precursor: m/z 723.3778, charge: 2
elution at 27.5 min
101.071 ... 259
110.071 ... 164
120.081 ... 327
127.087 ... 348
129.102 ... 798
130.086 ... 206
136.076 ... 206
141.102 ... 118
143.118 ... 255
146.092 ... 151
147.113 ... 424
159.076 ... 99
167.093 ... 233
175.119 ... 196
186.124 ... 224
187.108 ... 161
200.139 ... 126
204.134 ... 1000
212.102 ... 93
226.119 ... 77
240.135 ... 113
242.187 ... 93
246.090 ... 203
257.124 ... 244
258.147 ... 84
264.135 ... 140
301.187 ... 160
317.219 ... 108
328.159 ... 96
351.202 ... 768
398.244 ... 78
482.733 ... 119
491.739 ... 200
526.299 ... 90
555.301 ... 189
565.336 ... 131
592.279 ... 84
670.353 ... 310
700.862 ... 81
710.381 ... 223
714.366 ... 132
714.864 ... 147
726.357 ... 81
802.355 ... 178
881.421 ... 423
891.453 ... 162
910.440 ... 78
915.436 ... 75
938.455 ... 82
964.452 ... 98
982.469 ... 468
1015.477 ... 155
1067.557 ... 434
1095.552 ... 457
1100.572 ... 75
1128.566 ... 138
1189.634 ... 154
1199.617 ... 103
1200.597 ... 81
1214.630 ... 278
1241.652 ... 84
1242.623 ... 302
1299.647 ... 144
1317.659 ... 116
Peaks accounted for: y1+ = 147.113 | y2+ = 204.134 | y3+ = 351.202 | y5+ = 565.336 | y9+ = 891.453 | y12+ = 1189.634 | b2+ = 257.124 | b3+ = 328.159 | b5+ = 555.301 | b9+ = 881.421 | b10+ = 982.469 | b10++ = 491.739 | b11+ = 1095.552 | b12+ = 1242.623 | b13+ = 1299.647 | y1-H2O+ = 129.102 | y1-NH3+ = 130.086 | y2-H2O+ = 186.124 | y2-NH3+ = 187.108 | b10-H2O+ = 964.452 | b10-H2O++ = 482.733 | a1+ = 101.071 | a11+ = 1067.557 | a12+ = 1214.630 | precursor-H2O++ = 714.366 | precursor-NH3++ = 714.864 | PGG internal = 212.102 | imm(F) = 120.081
Suggested sequence: [Carbamidomethyl]-AQAARPGGDTIFGK
Reliability: 0.75
Precursor neutral mass: 1444.741 Da

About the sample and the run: Sample: Equus caballus. Conditions of this sample: material: embryo (conceptus). Enzyme used for proteolysis: trypsin. Acquired on Q Exactive HF with HCD.